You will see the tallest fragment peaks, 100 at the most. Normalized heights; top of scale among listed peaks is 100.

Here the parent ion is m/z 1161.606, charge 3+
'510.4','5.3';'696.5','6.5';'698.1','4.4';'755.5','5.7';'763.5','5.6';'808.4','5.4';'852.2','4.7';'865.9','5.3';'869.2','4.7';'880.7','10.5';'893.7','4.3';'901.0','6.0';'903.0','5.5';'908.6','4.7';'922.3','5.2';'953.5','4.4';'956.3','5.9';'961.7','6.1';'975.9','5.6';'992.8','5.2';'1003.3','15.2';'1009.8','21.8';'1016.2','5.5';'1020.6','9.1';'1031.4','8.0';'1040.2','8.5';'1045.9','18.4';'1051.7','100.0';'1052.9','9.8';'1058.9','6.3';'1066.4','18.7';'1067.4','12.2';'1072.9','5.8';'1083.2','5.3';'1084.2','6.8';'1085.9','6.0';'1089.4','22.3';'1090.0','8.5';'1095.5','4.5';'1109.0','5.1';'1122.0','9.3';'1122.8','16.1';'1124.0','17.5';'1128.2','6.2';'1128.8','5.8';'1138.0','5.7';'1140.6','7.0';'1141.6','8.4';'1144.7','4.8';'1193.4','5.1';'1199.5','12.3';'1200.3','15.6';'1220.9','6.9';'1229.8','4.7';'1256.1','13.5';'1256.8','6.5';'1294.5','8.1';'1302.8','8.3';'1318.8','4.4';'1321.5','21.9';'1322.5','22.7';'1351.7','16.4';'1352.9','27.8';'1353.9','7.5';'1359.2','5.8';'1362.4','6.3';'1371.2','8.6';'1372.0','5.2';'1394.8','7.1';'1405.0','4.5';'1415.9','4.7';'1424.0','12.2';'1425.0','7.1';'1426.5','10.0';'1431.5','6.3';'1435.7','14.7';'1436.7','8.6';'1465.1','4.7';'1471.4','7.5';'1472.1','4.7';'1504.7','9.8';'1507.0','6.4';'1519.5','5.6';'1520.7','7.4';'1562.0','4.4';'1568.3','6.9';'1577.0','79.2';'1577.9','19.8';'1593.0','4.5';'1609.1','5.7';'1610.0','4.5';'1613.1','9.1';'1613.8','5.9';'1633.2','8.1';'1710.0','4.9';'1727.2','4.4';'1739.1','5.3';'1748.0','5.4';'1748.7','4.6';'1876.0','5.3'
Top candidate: FALPNAEVMIHQPLGGAQGQATEIEIAAN[Deamidated]HILK
Estimated confidence: 90%
PTMs: deamidation on N29
Formula: C155H248N42O47S
Calculated monoisotopic mass: 3481.8028 Da
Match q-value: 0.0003
Organism: Staphylococcus aureus
Neutral mass: 3481.796 Da
Annotation:
510.4,y4
696.5,y6
869.2,y16^2+
880.7,y8
961.7,y19^2+
1009.8,y9
1051.7,y30^3+
1066.4,b21^2+
1089.4,y31^3+
1122.8,y10
1199.5,y23^2+
1256.1,y24^2+
1321.5,y25^2+
1351.7,b12
1352.9,y12
1353.9,y12 13C
1371.2,y26^2+
1424.0,y13
1425.0,y13 13C
1426.5,y27-H2O^2+
1435.7,y27^2+
1562.0,b14
1609.1,y15
1610.0,y15 13C
1633.2,y31^2+

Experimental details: The sample was sourced from Staphylococcus aureus subsp. aureus str. Newman. Sample details: strain: Newman; material: cells; medium: chemically defined medium without methionine; treatment: methionine addition after methionine deprivation; dose: 10 mM methionine; time: 240 min after methionine addition; method: Orbitrap Elite, label-free. Proteins were proteolysed with trypsin. Which fragmentation method? CID. Fragment masses are of low resolution, good to about 0.5 m/z.